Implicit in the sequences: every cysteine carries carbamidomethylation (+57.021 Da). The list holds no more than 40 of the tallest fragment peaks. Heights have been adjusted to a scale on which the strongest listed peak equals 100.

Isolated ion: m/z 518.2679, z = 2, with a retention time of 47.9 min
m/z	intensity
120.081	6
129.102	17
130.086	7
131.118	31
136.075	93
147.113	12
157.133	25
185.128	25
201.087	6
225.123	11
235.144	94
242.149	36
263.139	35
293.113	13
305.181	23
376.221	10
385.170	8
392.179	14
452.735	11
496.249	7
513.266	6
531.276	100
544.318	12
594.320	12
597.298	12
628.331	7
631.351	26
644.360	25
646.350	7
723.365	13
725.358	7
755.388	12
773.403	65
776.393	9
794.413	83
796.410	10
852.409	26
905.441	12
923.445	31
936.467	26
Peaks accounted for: 147.113 y1 +K; 305.181 y3 +GT; 531.276 y5 +PE; 644.360 y6 +I; 773.403 y7 +E; 936.467 y8 +Y; 263.139 b2 +VY; 392.179 b3 +E; 129.102 y1-H2O; 130.086 y1-NH3; 513.266 y5-H2O; 755.388 y7-H2O; 235.144 a2; 293.113 internal YE; 385.170 internal PEGT; 136.075 Imm-Y
Ranked matches:
1. VYEIPEGTK (good, 90%)
Modified residues: none; Chemical formula: C47H74N10O16; Monoisotopic mass: 1034.5284 Da; Mass error: -6.9 ppm; Share of listed intensity explained: 56%; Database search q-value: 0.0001; Residues the ladder does not order: P5-E6, G7-T8

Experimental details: The sample was digested using trypsin. The peptide ions were fragmented by HCD; the mass spectrometer was Orbitrap Exploris 480.